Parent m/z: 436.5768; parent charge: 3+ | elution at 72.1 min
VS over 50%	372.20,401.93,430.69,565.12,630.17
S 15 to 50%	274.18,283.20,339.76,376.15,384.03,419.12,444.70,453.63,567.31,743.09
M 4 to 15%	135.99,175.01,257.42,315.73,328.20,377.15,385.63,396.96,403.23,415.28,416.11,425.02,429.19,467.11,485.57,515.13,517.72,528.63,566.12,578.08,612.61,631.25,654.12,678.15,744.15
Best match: [+229.1629]-ADVDLYQVR (confidence 0.99)
Molecular formula: C55[13C]4H95N14[15N]O18; Precursor mass error: +0.1 ppm; Bonds covered: 6 of 8; Protein's organism: Mus musculus; Measured neutral mass: 1306.709 Da; Order not fixed by the main ion series: A1-V3
Annotated peaks: imm Y at 135.99 | y1+ at 175.01 | y2+ at 274.18 | y4++ at 283.20 | b4++ at 315.73 | y5++ at 339.76 | b5++ at 372.20 | y3-H2O+ at 384.03 | y6++ at 396.96 | y3+ at 401.93 | parent-H2O+++ at 430.69 | b6-H2O++ at 444.70 | b6++ at 453.63 | b3+ at 515.13 | b7++ at 517.72 | y4+ at 565.12 | y4+ isotope at 566.12 | b8++ at 567.31 | b4+ at 630.17 | b4+ isotope at 631.25 | y5+ at 678.15 | b5+ at 743.09 | b5+ isotope at 744.15

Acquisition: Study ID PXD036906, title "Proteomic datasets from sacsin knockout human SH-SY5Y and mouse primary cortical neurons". Taxonomy: Mus musculus. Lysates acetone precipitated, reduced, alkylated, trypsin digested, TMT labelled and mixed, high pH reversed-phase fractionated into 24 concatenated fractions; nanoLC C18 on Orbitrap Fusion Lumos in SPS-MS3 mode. Protease for the digest: trypsin. The technique used to fragment the peptides was CID. Expect fragment mass errors of up to 0.5 m/z.